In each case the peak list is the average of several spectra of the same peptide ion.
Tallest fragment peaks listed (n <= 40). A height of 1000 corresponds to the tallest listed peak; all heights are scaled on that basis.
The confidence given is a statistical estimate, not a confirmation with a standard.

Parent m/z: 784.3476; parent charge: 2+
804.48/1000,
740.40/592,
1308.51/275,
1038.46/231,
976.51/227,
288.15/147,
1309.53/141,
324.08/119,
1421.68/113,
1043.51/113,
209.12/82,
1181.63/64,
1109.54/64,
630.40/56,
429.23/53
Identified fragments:
804.48 y7
209.12 b2 +Q[Gln->pyro-Glu]P
324.08 b3 +D
976.51 b9
1308.51 b12 +GM[Oxidation]Q
1421.68 b13 +I
1309.53 b12 13C
Sequence: Q[Gln->pyro-Glu]PDAMTHPDGM[Oxidation]QIK (0.90)
Chemical formula: C65H102N18O23S2
Calculated mass: 1566.6807 Da
Cleavages seen: 6 of 13
From protein: DNA-binding transcriptional dual regulator CRP (crp, P0ACJ8)
Location: 154-167
Organism: Escherichia coli
Residues the ladder does not order: Q1-P2, A4-H7, P8-D9, G10-Q12

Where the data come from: This one is from Escherichia coli. Ions fragmented via HCD. Expect fragment mass errors of up to 0.5 m/z.